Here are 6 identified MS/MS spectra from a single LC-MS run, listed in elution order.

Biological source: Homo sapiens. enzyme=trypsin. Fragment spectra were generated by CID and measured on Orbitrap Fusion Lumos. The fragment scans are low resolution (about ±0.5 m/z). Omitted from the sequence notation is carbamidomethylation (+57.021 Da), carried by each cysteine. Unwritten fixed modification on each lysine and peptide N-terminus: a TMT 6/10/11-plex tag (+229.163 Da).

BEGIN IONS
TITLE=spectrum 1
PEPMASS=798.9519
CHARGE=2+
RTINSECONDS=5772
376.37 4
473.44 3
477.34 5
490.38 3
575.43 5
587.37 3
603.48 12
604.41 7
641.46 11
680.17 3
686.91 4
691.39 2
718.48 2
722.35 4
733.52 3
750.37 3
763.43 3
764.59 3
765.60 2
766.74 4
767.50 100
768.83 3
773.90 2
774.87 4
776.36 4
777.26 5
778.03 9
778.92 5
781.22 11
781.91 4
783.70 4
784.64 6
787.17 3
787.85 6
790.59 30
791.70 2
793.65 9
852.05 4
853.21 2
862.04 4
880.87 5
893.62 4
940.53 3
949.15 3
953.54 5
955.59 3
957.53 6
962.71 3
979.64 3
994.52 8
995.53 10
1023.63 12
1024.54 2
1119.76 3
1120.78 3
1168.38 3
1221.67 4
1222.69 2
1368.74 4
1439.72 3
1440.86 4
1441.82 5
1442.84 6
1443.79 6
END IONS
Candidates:
* TFSNSLDLNK (confidence 90%)
Modified residues: only the fixed ones | Elemental formula: C65[13C]8H119N15[15N]2O22 | Protein: Transcription termination factor 1, mitochondrial (MTERF1, Q99551) | Precursor neutral mass: 1595.889 Da
What each peak is: 376.37 is y1, 490.38 is y2, 603.48 is y3, 718.48 is y4, 994.52 is b7, 1119.76 is y8, 1221.67 is b9, 1222.69 is b9 isotope

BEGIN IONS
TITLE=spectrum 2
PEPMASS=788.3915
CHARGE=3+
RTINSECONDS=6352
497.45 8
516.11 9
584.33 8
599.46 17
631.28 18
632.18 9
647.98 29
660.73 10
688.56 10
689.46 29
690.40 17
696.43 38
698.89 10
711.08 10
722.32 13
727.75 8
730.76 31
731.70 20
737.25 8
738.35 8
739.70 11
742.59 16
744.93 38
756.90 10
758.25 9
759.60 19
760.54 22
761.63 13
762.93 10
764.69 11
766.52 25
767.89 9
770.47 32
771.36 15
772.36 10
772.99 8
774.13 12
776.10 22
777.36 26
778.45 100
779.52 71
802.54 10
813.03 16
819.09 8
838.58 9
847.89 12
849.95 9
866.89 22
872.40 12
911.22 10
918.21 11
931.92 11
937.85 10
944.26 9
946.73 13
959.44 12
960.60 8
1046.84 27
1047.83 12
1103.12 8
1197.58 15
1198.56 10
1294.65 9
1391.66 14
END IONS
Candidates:
* QSWFPPPPPGYNASSSTGTR (confidence 90%)
Modified residues: only the fixed ones | Elemental formula: C104[13C]4H156N27[15N]O32 | Protein: Sciellin (SCEL, O95171) | Precursor neutral mass: 2362.153 Da
What each peak is: 599.46 is y12++, 631.28 is b3, 632.18 is b3 isotope, 647.98 is y13++, 696.43 is y14++, 742.59 is b11++, 744.93 is y15++, 766.52 is y8, 778.45 is b4, 866.89 is y17++, 1197.58 is y12, 1198.56 is y12 isotope, 1294.65 is y13, 1391.66 is y14

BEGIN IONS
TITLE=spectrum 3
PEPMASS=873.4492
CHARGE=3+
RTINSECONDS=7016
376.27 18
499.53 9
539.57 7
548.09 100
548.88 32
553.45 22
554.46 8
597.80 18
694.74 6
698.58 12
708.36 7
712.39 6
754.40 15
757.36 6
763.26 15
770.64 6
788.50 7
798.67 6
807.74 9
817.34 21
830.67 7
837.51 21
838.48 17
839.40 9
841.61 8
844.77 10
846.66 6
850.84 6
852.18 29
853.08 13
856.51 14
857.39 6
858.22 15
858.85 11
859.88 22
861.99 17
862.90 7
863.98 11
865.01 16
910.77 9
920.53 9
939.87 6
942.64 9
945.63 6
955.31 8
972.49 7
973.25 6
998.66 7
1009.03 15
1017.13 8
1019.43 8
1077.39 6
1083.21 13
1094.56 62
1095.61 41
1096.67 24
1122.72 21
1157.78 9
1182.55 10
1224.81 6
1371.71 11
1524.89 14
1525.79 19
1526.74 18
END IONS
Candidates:
* IPIPCVNAVDSEPCPSNYK (confidence 90%)
Modified residues: only the fixed ones | Elemental formula: C109[13C]8H186N26[15N]2O35S2 | Protein: Histone-lysine N-methyltransferase EHMT1 (EHMT1, Q9H9B1) | Precursor neutral mass: 2617.326 Da
What each peak is: 376.27 is y1, 499.53 is y6++, 548.09 is y7++ or b8++, 553.45 is b3, 554.46 is b3 isotope, 597.80 is b9++, 698.58 is b11++, 763.26 is b12++ or y11++, 798.67 is y12++, 837.51 is y5, 846.66 is y13-H2O++, 939.87 is b15++, 1094.56 is y7, 1095.61 is y7 isotope, 1524.89 is b12 or y11

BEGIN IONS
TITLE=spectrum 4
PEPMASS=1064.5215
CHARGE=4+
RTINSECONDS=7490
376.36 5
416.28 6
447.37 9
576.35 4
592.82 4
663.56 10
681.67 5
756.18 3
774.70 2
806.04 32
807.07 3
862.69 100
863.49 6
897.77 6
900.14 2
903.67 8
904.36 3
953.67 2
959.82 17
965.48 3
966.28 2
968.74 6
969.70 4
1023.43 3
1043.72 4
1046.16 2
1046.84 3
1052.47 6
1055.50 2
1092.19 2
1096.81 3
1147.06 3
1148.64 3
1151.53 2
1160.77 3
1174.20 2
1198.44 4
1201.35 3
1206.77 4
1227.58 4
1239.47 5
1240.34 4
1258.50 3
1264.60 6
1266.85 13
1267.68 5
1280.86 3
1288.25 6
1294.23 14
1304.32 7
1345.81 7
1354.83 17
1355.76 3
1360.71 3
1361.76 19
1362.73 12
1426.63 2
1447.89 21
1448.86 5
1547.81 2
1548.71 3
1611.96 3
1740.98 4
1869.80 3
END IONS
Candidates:
* ADPGRQESLQAEVIPDPMEGEQTWPTEEELSEAK (confidence 99%)
Modified residues: only the fixed ones | Elemental formula: C177[13C]8H290N44[15N]2O66S | Protein: Pre-rRNA-processing protein TSR1 homolog (TSR1, Q2NL82) | Precursor neutral mass: 4254.057 Da
What each peak is: 376.36 is y1, 416.28 is b2, 447.37 is y2, 576.35 is y3, 663.56 is y4, 806.04 is b13++, 862.69 is b14++, 953.67 is y14++, 965.48 is b7-H2O, 968.74 is b16++, 1147.06 is b19++, 1160.77 is y18++, 1264.60 is y9, 1266.85 is y20++, 1304.32 is b22++, 1345.81 is b23-H2O++, 1354.83 is b23++, 1361.76 is y10, 1362.73 is y10 isotope, 1447.89 is b24++, 1547.81 is y11

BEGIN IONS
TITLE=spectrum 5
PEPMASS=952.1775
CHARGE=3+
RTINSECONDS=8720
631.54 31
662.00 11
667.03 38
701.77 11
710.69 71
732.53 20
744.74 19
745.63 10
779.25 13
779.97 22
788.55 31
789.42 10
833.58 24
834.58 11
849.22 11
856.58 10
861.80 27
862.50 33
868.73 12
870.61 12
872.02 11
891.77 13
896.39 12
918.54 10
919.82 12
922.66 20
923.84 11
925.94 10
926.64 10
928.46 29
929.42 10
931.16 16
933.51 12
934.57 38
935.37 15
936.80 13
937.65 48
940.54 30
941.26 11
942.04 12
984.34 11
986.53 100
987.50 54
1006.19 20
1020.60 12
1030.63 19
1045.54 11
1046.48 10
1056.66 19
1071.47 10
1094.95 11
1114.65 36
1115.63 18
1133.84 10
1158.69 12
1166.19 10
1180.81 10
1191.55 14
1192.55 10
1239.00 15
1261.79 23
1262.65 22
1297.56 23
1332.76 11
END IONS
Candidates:
* ILYITPEMAASSSFQPTLNSLVSR (confidence 90%)
Modified residues: only the fixed ones | Elemental formula: C125[13C]4H209N30[15N]O39S | Protein: ATP-dependent DNA helicase Q5 (RECQL5, O94762) | Precursor neutral mass: 2853.511 Da
What each peak is: 631.54 is y11++ or b9++, 732.53 is b4, 788.55 is y7, 789.42 is y7 isotope, 833.58 is b5, 834.58 is b5 isotope, 986.53 is y9, 987.50 is y9 isotope, 1114.65 is y10, 1115.63 is y10 isotope, 1261.79 is b9 or y11, 1332.76 is b10

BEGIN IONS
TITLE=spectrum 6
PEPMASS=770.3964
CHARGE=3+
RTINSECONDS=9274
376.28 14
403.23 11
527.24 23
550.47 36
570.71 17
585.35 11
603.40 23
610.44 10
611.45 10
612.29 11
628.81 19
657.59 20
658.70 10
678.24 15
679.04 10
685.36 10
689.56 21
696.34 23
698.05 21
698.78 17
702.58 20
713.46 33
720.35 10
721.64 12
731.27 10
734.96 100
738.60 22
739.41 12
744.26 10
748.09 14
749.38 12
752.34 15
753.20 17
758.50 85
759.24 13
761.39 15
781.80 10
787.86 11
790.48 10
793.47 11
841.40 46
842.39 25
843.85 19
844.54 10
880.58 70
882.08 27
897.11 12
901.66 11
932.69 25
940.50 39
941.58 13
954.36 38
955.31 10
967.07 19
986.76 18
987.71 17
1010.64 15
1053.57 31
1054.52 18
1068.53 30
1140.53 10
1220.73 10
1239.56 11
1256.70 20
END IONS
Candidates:
* FGFDPFISTNIQYFLDR (confidence 99%)
Modified residues: only the fixed ones | Elemental formula: C108[13C]4H158N23[15N]O29 | Protein: [Pyruvate dehydrogenase (acetyl-transferring)] kinase isozyme 3, mitochondrial (PDK3, Q15120) | Precursor neutral mass: 2308.167 Da
What each peak is: 403.23 is y3, 550.47 is y4, 570.71 is b8++, 585.35 is y9++, 612.29 is b9-H2O++, 628.81 is y10++, 685.36 is y11++, 696.34 is b4, 713.46 is y5, 734.96 is b11++, 759.24 is y12++, 793.47 is b5, 841.40 is y6, 842.39 is y6 isotope, 880.58 is b13++, 940.50 is b6, 941.58 is b6 isotope, 954.36 is b14++ or y7, 967.07 is y16++, 1010.64 is b15++, 1053.57 is b7, 1054.52 is b7 isotope, 1068.53 is y8, 1140.53 is b8, 1239.56 is y10-NH3, 1256.70 is y10